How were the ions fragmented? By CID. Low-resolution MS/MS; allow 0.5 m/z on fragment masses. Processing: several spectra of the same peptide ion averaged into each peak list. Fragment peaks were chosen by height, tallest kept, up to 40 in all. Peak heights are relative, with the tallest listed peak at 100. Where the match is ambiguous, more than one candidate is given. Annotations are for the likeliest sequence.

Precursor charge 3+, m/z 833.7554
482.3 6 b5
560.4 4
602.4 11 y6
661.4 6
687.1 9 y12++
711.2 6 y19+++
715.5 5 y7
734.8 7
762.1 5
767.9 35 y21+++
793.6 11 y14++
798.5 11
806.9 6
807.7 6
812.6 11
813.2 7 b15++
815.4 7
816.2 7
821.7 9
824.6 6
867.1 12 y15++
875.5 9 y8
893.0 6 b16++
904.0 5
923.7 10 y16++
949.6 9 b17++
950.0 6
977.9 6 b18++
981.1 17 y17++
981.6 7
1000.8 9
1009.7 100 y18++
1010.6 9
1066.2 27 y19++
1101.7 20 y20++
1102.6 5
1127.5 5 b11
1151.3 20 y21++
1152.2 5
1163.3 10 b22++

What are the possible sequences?
VVVALGDLM[Oxidation]NVEC[Carbamidomethyl]HAC[Carbamidomethyl]IGGTLVR
Est. probability: 99%
Other possibilities: nothing close

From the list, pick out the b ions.
b5, b11, b15, b16, b17, b18 and b22.